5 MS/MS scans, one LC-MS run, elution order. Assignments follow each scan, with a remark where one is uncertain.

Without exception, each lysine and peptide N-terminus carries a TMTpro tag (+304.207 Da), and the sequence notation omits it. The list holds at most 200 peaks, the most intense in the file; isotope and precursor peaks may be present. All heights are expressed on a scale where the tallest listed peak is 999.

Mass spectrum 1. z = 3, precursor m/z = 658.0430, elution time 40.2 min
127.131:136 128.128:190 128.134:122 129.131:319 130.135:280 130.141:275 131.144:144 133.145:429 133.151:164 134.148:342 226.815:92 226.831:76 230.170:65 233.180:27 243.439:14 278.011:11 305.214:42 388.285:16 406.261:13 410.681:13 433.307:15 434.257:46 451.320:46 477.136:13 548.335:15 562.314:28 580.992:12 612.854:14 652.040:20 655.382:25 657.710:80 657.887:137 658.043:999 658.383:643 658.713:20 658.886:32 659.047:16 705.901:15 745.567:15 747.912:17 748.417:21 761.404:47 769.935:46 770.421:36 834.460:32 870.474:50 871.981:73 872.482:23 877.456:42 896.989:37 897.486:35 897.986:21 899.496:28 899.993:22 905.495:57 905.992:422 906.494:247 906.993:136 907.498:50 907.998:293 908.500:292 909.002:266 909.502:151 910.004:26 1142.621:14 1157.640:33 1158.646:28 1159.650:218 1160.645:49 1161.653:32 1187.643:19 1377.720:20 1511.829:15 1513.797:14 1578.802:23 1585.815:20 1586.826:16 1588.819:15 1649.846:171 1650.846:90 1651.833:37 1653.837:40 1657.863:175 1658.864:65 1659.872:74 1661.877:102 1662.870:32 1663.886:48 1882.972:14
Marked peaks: 451.320 y1 +K, 748.417 y4 +D[Dehydrated]AE, 877.456 y5 +E, 655.382 y6(2+) +K, 705.901 y7(2+) +T, 769.935 y9(2+) +GA, 434.257 b1 +E, 562.314 b3 +GA, 548.335 b5(2+) +TK, 612.854 b6(2+) +E, 761.404 b9(2+) +D[Dehydrated]AE, 433.307 y1-H2O, 406.261 a1, 652.040 precursor-H2O(3+), 658.043 precursor(3+), 305.214 whole tag, 127.131 reporter ion, 128.128 reporter ion, 128.134 reporter ion, 129.131 reporter ion, 130.135 reporter ion, 130.141 reporter ion, 131.144 reporter ion, 133.145 reporter ion, 133.151 reporter ion, 134.148 reporter ion, 658.383 precursor(3+) M+1, 658.713 precursor(3+) M+2, 659.047 precursor(3+) M+3
Suggested sequence: EGATKED[Dehydrated]AEK (very weak) / EGATKEDAE[Dehydrated]K (very weak)
The fragments leave the site open.

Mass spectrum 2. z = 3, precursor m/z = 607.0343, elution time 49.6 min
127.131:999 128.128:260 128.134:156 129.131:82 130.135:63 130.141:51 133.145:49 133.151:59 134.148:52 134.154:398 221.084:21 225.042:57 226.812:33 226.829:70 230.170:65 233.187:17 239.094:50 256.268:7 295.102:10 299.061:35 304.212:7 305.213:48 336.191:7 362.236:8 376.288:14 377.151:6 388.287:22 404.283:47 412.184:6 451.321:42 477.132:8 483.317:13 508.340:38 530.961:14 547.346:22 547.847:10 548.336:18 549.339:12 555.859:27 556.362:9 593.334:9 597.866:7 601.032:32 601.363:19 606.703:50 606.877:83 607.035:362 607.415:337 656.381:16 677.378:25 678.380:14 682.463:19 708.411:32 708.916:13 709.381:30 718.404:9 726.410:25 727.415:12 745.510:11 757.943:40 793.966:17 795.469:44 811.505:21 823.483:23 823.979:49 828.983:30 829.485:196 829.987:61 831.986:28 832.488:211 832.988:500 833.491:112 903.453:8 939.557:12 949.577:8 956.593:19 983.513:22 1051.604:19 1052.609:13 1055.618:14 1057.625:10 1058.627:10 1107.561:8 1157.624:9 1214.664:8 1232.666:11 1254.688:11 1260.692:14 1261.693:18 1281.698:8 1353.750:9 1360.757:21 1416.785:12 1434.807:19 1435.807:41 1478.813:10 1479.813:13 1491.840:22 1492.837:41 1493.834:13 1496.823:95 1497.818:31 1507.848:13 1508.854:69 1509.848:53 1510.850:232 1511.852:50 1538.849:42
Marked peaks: 451.321 y1 +K, 508.340 y2 +G, 726.410 y3 +W[Dioxidation], 983.513 y5 +EQ, 708.411 y6(2+) +K, 404.283 b1 +V, 483.317 b3(2+) +KE, 547.346 b4(2+) +Q, 656.381 b5(2+) +W[Dioxidation], 709.381 y3-NH3, 376.288 a1, 601.032 precursor-H2O(3+), 607.035 precursor(3+), 305.213 whole tag, 127.131 reporter ion, 128.128 reporter ion, 128.134 reporter ion, 129.131 reporter ion, 130.135 reporter ion, 130.141 reporter ion, 133.145 reporter ion, 133.151 reporter ion, 134.148 reporter ion, 134.154 reporter ion, 547.847 b4(2+) M+1, 601.363 precursor-H2O(3+) M+1, 708.916 y6(2+) M+1, 727.415 y3 M+1
Suggested sequence: VKEQW[Dioxidation]GK (weak)

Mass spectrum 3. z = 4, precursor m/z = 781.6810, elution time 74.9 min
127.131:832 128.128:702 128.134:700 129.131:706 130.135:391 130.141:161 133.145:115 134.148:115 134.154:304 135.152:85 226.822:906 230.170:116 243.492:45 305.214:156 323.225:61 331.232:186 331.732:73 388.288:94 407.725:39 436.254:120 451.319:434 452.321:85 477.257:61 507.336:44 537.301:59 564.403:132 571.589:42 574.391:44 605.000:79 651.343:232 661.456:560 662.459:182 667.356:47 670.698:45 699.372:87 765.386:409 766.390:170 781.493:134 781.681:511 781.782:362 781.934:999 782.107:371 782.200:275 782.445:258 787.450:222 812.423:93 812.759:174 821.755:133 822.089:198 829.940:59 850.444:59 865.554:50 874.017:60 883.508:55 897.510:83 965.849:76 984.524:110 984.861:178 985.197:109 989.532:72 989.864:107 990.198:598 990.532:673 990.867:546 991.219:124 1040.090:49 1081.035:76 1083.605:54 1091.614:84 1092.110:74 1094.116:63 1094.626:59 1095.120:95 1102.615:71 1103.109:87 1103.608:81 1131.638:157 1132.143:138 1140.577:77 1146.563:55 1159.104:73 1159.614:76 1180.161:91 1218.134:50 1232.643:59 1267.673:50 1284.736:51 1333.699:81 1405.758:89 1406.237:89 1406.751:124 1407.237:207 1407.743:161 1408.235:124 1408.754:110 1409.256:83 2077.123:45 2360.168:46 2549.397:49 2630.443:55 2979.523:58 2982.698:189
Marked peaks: 451.319 y1 +K, 564.403 y2 +L, 661.456 y3 +P, 331.232 y3(2+), 1333.699 y9, 667.356 y9(2+), 883.508 y10(2+) +K, 1131.638 y15(2+), 1180.161 y16(2+) +P, 436.254 b1 +M, 537.301 b2 +T, 651.343 b3 +N, 765.386 b4 +N, 781.681 precursor(4+), 305.214 whole tag, 127.131 reporter ion, 128.128 reporter ion, 128.134 reporter ion, 129.131 reporter ion, 130.135 reporter ion, 130.141 reporter ion, 133.145 reporter ion, 134.148 reporter ion, 134.154 reporter ion, 135.152 reporter ion, 331.732 y3(2+) M+1, 452.321 y1 M+1, 662.459 y3 M+1, 766.390 b4 M+1, 781.934 precursor(4+) M+1, 1132.143 y15(2+) M+1
Suggested sequence: MTNNPPSAQIKPGEYGFPLK with a sodium ion in place of a proton (+21.982 Da); the site is not settled (strong)

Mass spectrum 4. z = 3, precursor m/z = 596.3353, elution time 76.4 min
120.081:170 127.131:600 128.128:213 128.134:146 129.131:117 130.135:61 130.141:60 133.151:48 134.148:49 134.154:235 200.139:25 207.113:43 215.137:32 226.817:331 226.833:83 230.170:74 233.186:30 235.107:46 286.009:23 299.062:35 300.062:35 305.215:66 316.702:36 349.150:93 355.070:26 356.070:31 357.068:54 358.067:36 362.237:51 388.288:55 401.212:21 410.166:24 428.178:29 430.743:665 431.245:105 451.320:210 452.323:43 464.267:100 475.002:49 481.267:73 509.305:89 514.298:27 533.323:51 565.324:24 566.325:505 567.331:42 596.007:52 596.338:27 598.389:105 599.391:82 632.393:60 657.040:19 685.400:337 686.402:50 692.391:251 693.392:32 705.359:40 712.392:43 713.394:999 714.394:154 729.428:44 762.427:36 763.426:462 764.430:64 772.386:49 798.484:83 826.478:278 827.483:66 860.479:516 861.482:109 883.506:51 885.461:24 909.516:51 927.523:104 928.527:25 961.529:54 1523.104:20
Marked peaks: 451.320 y1 +K, 692.391 y4 +D[Dehydrated]GS, 763.426 y5 +A, 860.479 y6 +P, 430.743 y6(2+), 961.529 y7 +T, 481.267 y7(2+), 362.237 b1 +G, 509.305 b2 +F, 566.325 b3 +G, 713.394 b4 +F, 826.478 b5 +I, 927.523 b6 +T, 909.516 b6-H2O, 685.400 a4, 798.484 a5, 596.338 precursor(3+), 215.137 IT internal, 410.166 PAD[Dehydrated]GS internal, 120.081 immonium F, 305.215 whole tag, 127.131 reporter ion, 128.128 reporter ion, 128.134 reporter ion, 129.131 reporter ion, 130.135 reporter ion, 130.141 reporter ion, 133.151 reporter ion, 134.148 reporter ion, 134.154 reporter ion, 431.245 y6(2+) M+1, 452.323 y1 M+1, 567.331 b3 M+1, 686.402 a4 M+1, 693.392 y4 M+1, 714.394 b4 M+1, 764.430 y5 M+1, 827.483 b5 M+1, 861.482 y6 M+1, 928.527 b6 M+1
Suggested sequence: GFGFITPAD[Dehydrated]GSK (weak) / GFGFITPADGS[Dehydrated]K (very weak)
The fragments leave the site open.

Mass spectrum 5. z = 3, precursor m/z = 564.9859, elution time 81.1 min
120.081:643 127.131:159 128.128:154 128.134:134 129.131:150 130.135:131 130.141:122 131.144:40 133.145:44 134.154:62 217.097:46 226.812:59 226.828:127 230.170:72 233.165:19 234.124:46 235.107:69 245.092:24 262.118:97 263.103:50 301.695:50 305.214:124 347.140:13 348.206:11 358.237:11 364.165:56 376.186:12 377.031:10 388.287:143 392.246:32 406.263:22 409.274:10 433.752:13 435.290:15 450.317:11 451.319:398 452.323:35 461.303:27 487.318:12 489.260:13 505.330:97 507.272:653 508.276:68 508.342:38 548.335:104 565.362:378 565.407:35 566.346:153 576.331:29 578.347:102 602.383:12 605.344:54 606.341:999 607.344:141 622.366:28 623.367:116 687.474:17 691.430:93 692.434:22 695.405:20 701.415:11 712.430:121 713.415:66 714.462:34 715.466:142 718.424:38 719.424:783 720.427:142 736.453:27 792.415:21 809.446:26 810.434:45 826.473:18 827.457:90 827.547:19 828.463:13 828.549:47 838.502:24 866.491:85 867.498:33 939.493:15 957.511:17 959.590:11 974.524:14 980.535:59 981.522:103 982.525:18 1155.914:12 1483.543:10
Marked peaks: 451.319 y1 +K, 712.430 y3 +FN, 827.457 y4 +N[Deamidated], 974.524 y5 +F, 392.246 b1 +S, 507.272 b2 +D, 606.341 b3 +V, 719.424 b4 +L, 866.491 b5 +F, 981.522 b6 +N[Deamidated], 548.335 y2-NH3, 695.405 y3-NH3, 348.206 y3-NH3(2+), 809.446 y4-H2O, 810.434 y4-NH3, 489.260 b2-H2O, 701.415 b4-H2O, 578.347 a3, 691.430 a4, 838.502 a5, 234.124 FN-CO internal, 235.107 FN[Deamidated]-CO internal, 262.118 FN internal, 263.103 FN[Deamidated] internal, 376.186 LFN[Deamidated] internal, 120.081 immonium F, 305.214 whole tag, 127.131 reporter ion, 128.128 reporter ion, 128.134 reporter ion, 129.131 reporter ion, 130.135 reporter ion, 130.141 reporter ion, 131.144 reporter ion, 133.145 reporter ion, 134.154 reporter ion, 452.323 y1 M+1, 508.276 b2 M+1, 607.344 b3 M+1, 692.434 a4 M+1, 720.427 b4 M+1, 828.463 y4 M+1, 867.498 b5 M+1, 982.525 b6 M+1
Suggested sequence: SDVLFN[Deamidated]FNK (weak) / SDVLFNFN[Deamidated]K (weak)
The fragments leave the site open.

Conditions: Protease used: trypsin. The mass spectrometer was Orbitrap Fusion Lumos.